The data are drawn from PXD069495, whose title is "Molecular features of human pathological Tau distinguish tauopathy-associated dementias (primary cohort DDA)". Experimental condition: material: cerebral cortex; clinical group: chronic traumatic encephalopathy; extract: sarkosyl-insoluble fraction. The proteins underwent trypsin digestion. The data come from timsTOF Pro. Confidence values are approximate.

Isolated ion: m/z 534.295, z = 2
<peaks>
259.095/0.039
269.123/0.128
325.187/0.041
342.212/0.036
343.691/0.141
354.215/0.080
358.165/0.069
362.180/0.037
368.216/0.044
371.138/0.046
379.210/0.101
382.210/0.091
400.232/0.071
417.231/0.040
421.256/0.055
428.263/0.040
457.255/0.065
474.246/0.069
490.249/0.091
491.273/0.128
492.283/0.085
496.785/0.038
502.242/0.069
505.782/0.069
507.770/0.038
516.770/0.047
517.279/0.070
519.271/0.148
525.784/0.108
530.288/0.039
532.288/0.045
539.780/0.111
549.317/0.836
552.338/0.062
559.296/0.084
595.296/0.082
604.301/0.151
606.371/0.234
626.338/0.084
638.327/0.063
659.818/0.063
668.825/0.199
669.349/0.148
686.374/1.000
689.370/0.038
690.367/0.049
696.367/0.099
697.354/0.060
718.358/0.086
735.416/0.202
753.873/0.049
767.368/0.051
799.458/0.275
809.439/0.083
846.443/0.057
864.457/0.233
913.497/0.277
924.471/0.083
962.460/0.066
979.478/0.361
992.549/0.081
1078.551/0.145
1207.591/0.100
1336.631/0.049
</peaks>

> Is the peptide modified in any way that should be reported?
No.

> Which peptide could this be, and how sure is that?
1. GPNLHGLFGR, probability 99%

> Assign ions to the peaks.
686.374 (y6), 549.317 (y5), 913.497 (y8), 799.458 (y7), 519.271 (b5), 669.349 (y6-NH3), 343.691 (y6++), 491.273 (a5), 269.123 (b3), 525.784 (prec-NH3++), 379.210 (y3), 382.210 (b4), 354.215 (a4), 400.232 (y7++), 502.242 (b5-NH3), 505.782 (y9++), 457.255 (y8++), 421.256 (LHGL internal), 532.288 (y5-NH3), 325.187 (PNL internal), 689.370 (b7), 362.180 (y3-NH3)

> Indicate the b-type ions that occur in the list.
b3, b4, b5 and b7.